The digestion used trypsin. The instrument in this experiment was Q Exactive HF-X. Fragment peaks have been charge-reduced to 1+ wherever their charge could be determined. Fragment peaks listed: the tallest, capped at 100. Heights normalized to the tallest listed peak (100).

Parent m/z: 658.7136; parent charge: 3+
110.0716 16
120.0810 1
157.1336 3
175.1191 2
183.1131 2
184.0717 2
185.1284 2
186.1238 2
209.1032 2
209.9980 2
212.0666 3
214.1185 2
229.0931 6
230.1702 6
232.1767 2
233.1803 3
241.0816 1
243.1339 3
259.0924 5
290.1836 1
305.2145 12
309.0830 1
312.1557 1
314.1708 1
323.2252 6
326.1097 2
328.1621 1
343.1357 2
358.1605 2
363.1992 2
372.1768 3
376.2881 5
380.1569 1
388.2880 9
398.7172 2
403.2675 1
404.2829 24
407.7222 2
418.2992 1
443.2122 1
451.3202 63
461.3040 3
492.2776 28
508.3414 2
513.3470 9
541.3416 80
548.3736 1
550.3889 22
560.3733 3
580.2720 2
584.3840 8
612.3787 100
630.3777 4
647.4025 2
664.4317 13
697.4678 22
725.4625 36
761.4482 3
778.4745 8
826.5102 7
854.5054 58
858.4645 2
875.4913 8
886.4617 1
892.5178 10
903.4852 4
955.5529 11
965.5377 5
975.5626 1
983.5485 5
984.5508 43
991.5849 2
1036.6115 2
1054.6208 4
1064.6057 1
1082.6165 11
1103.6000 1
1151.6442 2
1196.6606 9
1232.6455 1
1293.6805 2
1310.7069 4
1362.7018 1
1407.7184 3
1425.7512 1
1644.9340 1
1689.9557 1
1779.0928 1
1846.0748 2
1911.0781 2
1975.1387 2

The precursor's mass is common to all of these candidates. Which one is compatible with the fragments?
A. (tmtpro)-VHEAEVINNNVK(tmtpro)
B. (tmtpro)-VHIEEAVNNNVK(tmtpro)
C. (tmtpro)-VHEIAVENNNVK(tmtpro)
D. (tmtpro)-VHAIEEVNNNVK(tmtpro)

Option D, (tmtpro)-VHAIEEVNNNVK(tmtpro).

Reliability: 0.99
Peak annotations:
* 110.0716 = imm(H)
* 157.1336 = int AI-CO
* 185.1284 = int AI
* 186.1238 = int VN-CO
* 209.1032 = int HA
* 214.1185 = int VN
* 229.0931 = int NN
* 241.0816 = int EE-H2O
* 243.1339 = int IE
* 259.0924 = int EE
* 305.2145 = whole tag
* 314.1708 = int AIE
* 328.1621 = int VNN
* 343.1357 = int NNN
* 358.1605 = int EEV
* 372.1768 = int IEE
* 376.2881 = a1
* 404.2829 = b1
* 443.2122 = int AIEE
* 451.3202 = y1
* 492.2776 = b6^2+
* 513.3470 = a2
* 541.3416 = b2
* 550.3889 = y2
* 584.3840 = a3
* 612.3787 = b3
* 647.4025 = y3-NH3
* 664.4317 = y3
* 697.4678 = a4
* 725.4625 = b4
* 761.4482 = y4-NH3
* 778.4745 = y4
* 826.5102 = a5
* 854.5054 = b5
* 875.4913 = y5-NH3
* 892.5178 = y5
* 955.5529 = a6
* 965.5377 = b6-H2O
* 983.5485 = b6
* 991.5849 = y6
* 1054.6208 = a7
* 1064.6057 = b7-H2O
* 1082.6165 = b7
* 1103.6000 = y7-NH3
* 1196.6606 = b8
* 1232.6455 = y8-NH3
* 1293.6805 = b9-NH3
* 1310.7069 = b9
* 1407.7184 = b10-NH3